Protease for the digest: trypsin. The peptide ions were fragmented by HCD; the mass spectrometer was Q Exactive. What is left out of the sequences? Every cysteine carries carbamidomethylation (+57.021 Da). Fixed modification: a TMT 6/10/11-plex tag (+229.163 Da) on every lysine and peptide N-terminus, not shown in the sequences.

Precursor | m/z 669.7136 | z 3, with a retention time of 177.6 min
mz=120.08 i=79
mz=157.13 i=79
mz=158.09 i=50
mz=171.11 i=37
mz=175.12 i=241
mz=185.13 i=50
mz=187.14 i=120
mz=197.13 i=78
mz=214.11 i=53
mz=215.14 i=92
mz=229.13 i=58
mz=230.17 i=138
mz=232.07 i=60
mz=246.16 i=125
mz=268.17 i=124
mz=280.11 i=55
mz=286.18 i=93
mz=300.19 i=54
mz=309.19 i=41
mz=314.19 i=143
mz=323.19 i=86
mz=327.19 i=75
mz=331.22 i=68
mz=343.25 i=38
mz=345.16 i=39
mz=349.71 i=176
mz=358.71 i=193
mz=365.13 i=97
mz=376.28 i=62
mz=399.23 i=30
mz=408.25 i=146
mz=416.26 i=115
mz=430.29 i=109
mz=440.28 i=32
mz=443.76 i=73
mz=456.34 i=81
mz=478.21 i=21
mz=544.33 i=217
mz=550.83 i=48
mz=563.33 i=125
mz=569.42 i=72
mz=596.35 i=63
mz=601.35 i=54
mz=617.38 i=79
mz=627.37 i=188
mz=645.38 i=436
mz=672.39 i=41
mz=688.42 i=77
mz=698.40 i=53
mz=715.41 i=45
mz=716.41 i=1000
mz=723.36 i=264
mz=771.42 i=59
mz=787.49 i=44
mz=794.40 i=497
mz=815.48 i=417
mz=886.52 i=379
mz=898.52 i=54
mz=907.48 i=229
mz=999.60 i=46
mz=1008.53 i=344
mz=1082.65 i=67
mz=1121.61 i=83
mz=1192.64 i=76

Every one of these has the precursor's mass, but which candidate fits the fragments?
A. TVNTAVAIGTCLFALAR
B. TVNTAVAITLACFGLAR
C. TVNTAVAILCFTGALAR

Choice B, TVNTAVAITLACFGLAR.

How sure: secure, 99%
Peak assignments: 716.41: b5 | 794.40: y7 | 645.38: b4 | 815.48: b6 | 886.52: b7 | 1008.53: y9 | 723.36: y6 | 175.12: y1 | 907.48: y8 | 544.33: b3 | 627.37: b4-18 | 230.17: tag ion | 563.33: y5 | 246.16: y2 | 268.17: AIT-18 internal | 187.14: IT-28 internal | 416.26: y4 | 430.29: b2 | 365.13: CFG internal | 286.18: AIT internal | 215.14: IT internal | 1121.61: y10 | 617.38: a4 | 120.08: Imm-F | 157.13: AI-28 internal | 197.13: IT-18 internal | 688.42: a5 | 1192.64: y11 | 331.22: b1 | 1082.65: b9-18 | 232.07: AC internal | 229.13: y2-17 | 698.40: b5-18 | 158.09: y1-17 | 185.13: AI internal | 999.60: b8 | 787.49: a6 | 345.16: LAC internal | 171.11: AV internal | 399.23: y4-17 | 478.21: CFGL internal